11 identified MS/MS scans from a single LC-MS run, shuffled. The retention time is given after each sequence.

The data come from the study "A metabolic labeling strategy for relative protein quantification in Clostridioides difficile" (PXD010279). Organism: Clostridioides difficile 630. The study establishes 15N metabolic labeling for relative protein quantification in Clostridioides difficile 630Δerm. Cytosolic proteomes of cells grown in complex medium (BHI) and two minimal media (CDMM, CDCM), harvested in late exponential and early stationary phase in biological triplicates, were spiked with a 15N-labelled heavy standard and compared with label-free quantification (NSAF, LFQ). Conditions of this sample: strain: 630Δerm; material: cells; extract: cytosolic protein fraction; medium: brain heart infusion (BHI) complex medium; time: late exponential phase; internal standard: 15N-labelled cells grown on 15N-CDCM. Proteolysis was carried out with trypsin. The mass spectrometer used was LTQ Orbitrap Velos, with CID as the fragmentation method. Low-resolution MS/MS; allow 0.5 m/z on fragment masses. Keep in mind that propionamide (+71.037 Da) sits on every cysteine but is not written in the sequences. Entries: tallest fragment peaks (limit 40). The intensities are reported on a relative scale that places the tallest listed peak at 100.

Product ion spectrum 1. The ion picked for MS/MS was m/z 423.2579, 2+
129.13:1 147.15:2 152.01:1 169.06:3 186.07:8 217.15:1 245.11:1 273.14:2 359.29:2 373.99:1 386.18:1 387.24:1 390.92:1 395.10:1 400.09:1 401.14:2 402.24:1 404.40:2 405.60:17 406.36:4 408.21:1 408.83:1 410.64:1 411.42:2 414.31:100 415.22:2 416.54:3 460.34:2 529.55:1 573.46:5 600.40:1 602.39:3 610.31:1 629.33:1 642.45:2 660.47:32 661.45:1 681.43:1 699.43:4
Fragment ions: y1+ = 147.15, b2-NH3+ = 169.06, b2+ = 186.07, y3+ = 359.29, precursor-H2O++ = 414.31, y4+ = 460.34, y5+ = 573.46, y6+ = 660.47, y6+ 13C = 661.45, b7+ = 699.43
Rank 1: GQSITLVK 99%
RT (min): 29.8

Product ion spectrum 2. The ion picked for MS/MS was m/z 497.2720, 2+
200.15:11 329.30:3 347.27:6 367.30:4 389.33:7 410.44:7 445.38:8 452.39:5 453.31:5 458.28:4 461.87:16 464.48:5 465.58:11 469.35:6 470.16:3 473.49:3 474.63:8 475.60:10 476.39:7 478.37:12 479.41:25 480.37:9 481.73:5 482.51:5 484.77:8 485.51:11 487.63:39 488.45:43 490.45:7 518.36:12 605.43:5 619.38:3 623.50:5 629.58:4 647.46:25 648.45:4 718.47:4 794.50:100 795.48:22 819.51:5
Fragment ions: b2+ = 200.15, b3-H2O+ = 329.30, b3+ = 347.27, y3+ = 389.33, b4-H2O+ = 458.28, y7++ = 461.87, precursor-H2O++ = 488.45, y4+ = 518.36, b5+ = 605.43, y5+ = 647.46, y5+ 13C = 648.45, b6+ = 718.47, y6+ = 794.50, y6+ 13C = 795.48, b7+ = 819.51
Rank 1: AKFEELTR 99%
RT (min): 40.9

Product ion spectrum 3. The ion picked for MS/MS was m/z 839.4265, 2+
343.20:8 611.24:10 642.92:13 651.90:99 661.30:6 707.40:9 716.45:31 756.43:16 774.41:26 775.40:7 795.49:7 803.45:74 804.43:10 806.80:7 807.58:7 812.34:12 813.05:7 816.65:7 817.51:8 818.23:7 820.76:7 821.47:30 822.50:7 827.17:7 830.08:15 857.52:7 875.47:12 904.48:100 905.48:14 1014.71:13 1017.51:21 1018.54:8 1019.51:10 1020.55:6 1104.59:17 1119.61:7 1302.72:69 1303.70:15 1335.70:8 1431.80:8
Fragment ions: y3+ = 343.20, y12-H2O++ = 642.92, y12++ = 651.90, b6+ = 661.30, y13-H2O++ = 707.40, y13++ = 716.45, b7-H2O+ = 756.43, b7+ = 774.41, b7+ 13C = 775.40, y7+ = 803.45, y7+ 13C = 804.43, b8-H2O+ = 857.52, b8+ = 875.47, y8+ = 904.48, y8+ 13C = 905.48, y9+ = 1017.51, y9+ 13C = 1018.54, y10+ = 1104.59, b10+ = 1119.61, y12+ = 1302.72, y12+ 13C = 1303.70, b12+ = 1335.70, y13+ = 1431.80
Rank 1: FVEPTSITPFSEPAR 99%
RT (min): 57.4

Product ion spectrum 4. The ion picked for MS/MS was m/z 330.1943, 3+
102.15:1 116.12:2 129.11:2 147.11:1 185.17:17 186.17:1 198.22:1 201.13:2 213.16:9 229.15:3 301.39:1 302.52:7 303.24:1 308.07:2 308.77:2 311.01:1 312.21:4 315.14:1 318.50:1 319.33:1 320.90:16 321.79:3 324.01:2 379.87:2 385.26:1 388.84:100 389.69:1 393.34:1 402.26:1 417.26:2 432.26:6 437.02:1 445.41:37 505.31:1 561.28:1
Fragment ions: y1-H2O+ = 129.11, a2+ = 185.17, b2+ = 213.16, y5++ = 302.52, y7++ = 388.84, y8++ = 445.41
Rank 1: VIGDVTKEK 98%
RT (min): 22.5

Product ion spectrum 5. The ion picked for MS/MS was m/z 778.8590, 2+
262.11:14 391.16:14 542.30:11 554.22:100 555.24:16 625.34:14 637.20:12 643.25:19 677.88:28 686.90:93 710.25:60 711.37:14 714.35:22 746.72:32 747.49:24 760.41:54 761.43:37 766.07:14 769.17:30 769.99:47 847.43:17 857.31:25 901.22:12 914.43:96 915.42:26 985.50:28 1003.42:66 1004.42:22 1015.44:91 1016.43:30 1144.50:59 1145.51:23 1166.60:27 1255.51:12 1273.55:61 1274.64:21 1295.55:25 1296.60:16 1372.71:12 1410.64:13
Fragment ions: y2+ = 262.11, y3+ = 391.16, b5+ = 542.30, y4+ = 554.22, y4+ 13C = 555.24, b6-H2O+ = 625.34, y11++ = 637.20, b6+ = 643.25, y12-H2O++ = 677.88, y12++ = 686.90, y6+ = 710.25, y6+ 13C = 711.37, precursor-H2O++ = 769.99, b8+ = 847.43, y7+ = 857.31, y8+ = 914.43, y8+ 13C = 915.42, b10-H2O+ = 985.50, b10+ = 1003.42, b10+ 13C = 1004.42, y9+ = 1015.44, y9+ 13C = 1016.43, y10+ = 1144.50, y10+ 13C = 1145.51, b11+ = 1166.60, y11-H2O+ = 1255.51, y11+ = 1273.55, y11+ 13C = 1274.64, b12+ = 1295.55, b12+ 13C = 1296.60, y12+ = 1372.71, b13+ = 1410.64
Rank 1: LAVEETGM(ox)GVYEDK 99%
RT (min): 38.2

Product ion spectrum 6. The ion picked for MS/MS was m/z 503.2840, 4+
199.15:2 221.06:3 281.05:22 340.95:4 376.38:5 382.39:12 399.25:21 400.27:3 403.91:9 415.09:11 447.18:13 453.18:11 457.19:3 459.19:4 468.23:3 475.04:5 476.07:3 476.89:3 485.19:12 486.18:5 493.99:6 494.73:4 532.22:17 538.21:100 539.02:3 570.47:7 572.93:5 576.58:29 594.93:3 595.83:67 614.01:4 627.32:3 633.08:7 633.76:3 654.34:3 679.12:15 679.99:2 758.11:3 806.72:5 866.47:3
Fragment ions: b4+ = 399.25, b4+ 13C = 400.27, y12+++ = 453.18, y15-H2O+++ = 532.22, y15+++ = 538.21, y10++ = 572.93, y16+++ = 576.58, b7+ = 654.34, y12++ = 679.12, y14++ = 758.11, y15++ = 806.72, b9+ = 866.47
Rank 1: LGLDPSAPDIHLGHTVVLR 99%
RT (min): 94.8

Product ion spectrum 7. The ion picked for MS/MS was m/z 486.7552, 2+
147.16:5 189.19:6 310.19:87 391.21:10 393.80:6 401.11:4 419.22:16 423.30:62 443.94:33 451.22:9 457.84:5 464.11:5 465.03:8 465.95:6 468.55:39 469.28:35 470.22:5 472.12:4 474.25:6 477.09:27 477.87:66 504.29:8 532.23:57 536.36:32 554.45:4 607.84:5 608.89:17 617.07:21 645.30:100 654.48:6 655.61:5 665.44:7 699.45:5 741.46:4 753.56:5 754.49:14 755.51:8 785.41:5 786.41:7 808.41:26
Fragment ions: y1+ = 147.16, y2+ = 310.19, y6++ = 393.80, b4-H2O+ = 419.22, y3+ = 423.30, precursor-H2O++ = 477.87, b5-H2O+ = 532.23, y4+ = 536.36, b6-H2O+ = 645.30, y5+ = 699.45, y6+ = 786.41, b7-H2O+ = 808.41
Rank 1: EGSYLIYK 99%
RT (min): 42.5

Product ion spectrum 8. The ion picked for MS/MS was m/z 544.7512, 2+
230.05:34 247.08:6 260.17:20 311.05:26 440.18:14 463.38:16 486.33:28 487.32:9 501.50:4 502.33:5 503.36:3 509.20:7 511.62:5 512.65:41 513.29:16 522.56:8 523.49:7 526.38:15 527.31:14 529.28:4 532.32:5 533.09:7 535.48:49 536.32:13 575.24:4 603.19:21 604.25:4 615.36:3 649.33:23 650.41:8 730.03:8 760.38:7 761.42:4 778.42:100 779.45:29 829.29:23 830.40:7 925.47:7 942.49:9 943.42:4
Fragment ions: y2+ = 260.17, b2+ = 311.05, b3+ = 440.18, y7++ = 463.38, y4+ = 486.33, y4+ 13C = 487.32, precursor-H2O++ = 535.48, a4+ = 575.24, b4+ = 603.19, b4+ 13C = 604.25, y5+ = 649.33, y5+ 13C = 650.41, y6-H2O+ = 760.38, y6+ = 778.42, y6+ 13C = 779.45, b6+ = 829.29, b6+ 13C = 830.40, y7+ = 925.47, b7+ = 942.49, b7+ 13C = 943.42
Rank 1: YM(ox)EYPEIK 99%
RT (min): 35.5

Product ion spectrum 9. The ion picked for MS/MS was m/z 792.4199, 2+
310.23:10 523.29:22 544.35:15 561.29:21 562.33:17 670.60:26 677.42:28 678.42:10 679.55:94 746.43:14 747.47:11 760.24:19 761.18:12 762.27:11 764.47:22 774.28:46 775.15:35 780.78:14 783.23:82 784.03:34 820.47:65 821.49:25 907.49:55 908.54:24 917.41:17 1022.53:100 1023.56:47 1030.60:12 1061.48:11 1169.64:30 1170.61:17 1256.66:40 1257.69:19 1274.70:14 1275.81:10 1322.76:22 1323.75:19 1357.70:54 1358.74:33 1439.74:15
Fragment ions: y2+ or b3-H2O+ = 310.23, y5+ = 523.29, b5-H2O+ = 544.35, b5+ = 562.33, y13-H2O++ = 670.60, b6+ = 677.42, b6+ 13C = 678.42, y13++ = 679.55, b7-H2O+ = 746.43, b7+ = 764.47, precursor-H2O++ = 783.23, y8+ = 820.47, y8+ 13C = 821.49, y9+ = 907.49, y9+ 13C = 908.54, y10+ = 1022.53, y10+ 13C = 1023.56, b10+ = 1061.48, y11+ = 1169.64, y11+ 13C = 1170.61, y12+ = 1256.66, y12+ 13C = 1257.69, b13+ = 1274.70, b13+ 13C = 1275.81, y13+ = 1357.70, y13+ 13C = 1358.74
Rank 1: LITSFDSPSLGGVYK 99%
RT (min): 58.7

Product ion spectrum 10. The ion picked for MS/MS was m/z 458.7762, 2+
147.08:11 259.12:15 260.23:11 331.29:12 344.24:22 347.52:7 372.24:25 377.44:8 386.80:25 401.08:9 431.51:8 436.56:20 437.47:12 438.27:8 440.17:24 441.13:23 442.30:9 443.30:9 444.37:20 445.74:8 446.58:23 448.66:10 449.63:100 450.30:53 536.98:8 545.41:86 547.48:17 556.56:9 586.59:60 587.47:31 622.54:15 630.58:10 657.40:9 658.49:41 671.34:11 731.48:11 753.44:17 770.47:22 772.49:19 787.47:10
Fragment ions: y1+ = 147.08, b3+ = 259.12, y2+ = 260.23, y3+ = 331.29, a4+ = 344.24, b4+ = 372.24, y7++ = 386.80, y4+ = 444.37, precursor-H2O++ = 449.63, y5+ = 545.41, b7+ = 657.40, y6+ = 658.49, b8-NH3+ = 753.44, b8+ = 770.47, y7+ = 772.49
Rank 1: SGNITLAIK 99%
RT (min): 38.3

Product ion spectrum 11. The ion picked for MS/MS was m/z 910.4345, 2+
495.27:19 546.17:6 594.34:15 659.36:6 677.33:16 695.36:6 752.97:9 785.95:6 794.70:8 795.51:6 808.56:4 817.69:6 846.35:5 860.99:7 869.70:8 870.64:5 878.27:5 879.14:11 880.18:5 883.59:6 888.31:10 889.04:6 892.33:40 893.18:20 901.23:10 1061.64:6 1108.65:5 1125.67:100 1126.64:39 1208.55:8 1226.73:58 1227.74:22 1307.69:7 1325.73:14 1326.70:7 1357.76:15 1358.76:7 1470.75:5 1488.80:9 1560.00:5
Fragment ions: y4+ = 495.27, b5+ or y5+ = 594.34, b6-H2O+ = 677.33, b6+ = 695.36, y13++ = 752.97, y7+ = 794.70, y14-H2O++ = 808.56, y14++ = 817.69, y15++ = 860.99, y10-NH3+ = 1108.65, y10+ = 1125.67, y10+ 13C = 1126.64, y11+ = 1226.73, y11+ 13C = 1227.74, b12-H2O+ = 1307.69, b12+ = 1325.73, b12+ 13C = 1326.70, y12+ = 1357.76, y12+ 13C = 1358.76, b13-H2O+ = 1470.75, b13+ = 1488.80, b14+ = 1560.00
Rank 1: VSEFMTPM(ox)SSIVYANK 99%
RT (min): 52.1